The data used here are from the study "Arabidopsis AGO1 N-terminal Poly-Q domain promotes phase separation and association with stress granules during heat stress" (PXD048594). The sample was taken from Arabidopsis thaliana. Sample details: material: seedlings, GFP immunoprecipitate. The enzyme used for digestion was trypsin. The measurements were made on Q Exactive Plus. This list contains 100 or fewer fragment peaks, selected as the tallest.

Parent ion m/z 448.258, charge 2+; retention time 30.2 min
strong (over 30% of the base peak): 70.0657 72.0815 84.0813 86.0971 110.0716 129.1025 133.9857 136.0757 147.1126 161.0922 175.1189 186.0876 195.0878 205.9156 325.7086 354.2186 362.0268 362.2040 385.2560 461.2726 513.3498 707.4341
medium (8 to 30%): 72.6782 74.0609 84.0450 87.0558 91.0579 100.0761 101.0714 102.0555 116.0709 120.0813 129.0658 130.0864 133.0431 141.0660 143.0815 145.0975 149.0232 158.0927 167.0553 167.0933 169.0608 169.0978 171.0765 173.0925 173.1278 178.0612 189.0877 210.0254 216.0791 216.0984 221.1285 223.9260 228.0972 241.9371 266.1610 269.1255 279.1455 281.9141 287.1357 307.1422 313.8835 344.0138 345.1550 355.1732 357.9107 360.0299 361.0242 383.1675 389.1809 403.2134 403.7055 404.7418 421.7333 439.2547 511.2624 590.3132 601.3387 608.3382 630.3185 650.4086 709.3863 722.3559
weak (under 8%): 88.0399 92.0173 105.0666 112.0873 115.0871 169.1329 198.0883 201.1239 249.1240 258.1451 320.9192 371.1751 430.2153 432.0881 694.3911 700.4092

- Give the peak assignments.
  m/z 70.0657: imm P
m/z 74.0609: imm T
m/z 84.0813: imm K-NH3
m/z 86.0971: imm L/I
m/z 110.0716: imm H
m/z 112.0873: imm R-NH3
m/z 158.0927: y1-NH3
m/z 161.0922: a2
m/z 171.0765: b2-H2O
m/z 175.1189: y1
m/z 189.0877: b2
m/z 228.0972: b3-H2O
m/z 325.7086: y5²⁺
m/z 354.2186: y6²⁺
m/z 355.1732: a4
m/z 383.1675: b4
m/z 385.2560: y3
m/z 404.7418: y7²⁺
m/z 439.2547: precursor-H2O²⁺
m/z 511.2624: b5
m/z 513.3498: y4
m/z 650.4086: y5
m/z 707.4341: y6

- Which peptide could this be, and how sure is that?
  - STGHKPLR [0.99]
Probably mixed in: ANTFVSQK/2 at m/z 447.74, with y1 147.1126, b2 186.0876, b3 287.1357, y3 362.2040, y4 461.2726, y5 608.3382, y6 709.3863